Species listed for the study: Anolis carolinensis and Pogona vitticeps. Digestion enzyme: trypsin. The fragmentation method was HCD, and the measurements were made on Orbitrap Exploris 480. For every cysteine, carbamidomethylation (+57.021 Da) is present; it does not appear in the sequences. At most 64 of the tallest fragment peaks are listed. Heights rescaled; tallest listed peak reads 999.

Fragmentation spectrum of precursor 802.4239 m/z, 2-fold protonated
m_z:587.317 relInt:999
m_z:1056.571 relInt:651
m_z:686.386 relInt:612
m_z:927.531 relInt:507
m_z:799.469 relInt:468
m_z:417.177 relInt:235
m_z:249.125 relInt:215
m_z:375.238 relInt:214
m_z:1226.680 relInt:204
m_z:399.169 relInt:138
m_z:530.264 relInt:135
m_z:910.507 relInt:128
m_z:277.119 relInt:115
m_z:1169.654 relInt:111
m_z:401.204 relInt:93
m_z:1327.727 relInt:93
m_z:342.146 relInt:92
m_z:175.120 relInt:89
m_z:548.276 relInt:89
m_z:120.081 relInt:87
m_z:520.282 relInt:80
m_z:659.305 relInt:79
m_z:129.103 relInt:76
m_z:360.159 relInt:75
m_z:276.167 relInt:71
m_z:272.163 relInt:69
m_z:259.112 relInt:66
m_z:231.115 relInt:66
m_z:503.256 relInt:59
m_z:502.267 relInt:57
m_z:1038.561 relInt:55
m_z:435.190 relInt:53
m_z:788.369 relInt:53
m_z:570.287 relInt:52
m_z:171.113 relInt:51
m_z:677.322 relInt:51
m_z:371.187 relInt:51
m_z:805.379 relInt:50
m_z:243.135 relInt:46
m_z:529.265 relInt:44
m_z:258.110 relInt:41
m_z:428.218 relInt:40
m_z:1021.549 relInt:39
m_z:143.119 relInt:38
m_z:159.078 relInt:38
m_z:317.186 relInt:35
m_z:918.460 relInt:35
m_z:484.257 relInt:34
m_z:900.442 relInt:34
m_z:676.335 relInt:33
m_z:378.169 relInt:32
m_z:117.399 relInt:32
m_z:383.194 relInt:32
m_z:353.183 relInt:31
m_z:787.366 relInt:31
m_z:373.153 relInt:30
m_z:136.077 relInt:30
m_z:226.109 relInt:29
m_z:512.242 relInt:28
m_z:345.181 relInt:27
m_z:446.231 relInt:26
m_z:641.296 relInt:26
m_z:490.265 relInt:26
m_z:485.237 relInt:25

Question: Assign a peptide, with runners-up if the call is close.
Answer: EFTGLEQIVPDVTR, 0.99

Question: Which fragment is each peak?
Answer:
| m/z | ion |
|---|---|
| 120.08 | imm(F) |
| 143.12 | int GL-CO |
| 159.08 | int TG |
| 171.11 | int GL |
| 175.12 | y1 |
| 243.14 | int LE |
| 249.13 | a2 |
| 258.11 | int EQ |
| 259.11 | b2-H2O |
| 272.16 | int TGL |
| 276.17 | y2 |
| 277.12 | b2 |
| 360.16 | b3-H2O |
| 375.24 | y3 |
| 378.17 | b3 |
| 401.20 | int TGLE |
| 417.18 | b4-H2O |
| 428.22 | int GLEQ |
| 435.19 | b4 |
| 490.27 | y4 |
| 520.28 | y9-NH3²⁺ |
| 530.26 | b5-H2O |
| 548.28 | b5 |
| 570.29 | y5-NH3 |
| 587.32 | y5 |
| 659.31 | b6-H2O |
| 677.32 | b6 |
| 686.39 | y6 |
| 787.37 | b7-H2O |
| 799.47 | y7 |
| 805.38 | b7 |
| 900.44 | b8-H2O |
| 910.51 | y8-NH3 |
| 918.46 | b8 |
| 927.53 | y8 |
| 1038.56 | y9-H2O |
| 1056.57 | y9 |
| 1169.65 | y10 |
| 1226.68 | y11 |
| 1327.73 | y12 |

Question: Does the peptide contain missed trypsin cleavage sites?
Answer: No missed cleavages.

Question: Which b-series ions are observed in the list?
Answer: b2, b3, b4, b5, b6, b7 and b8.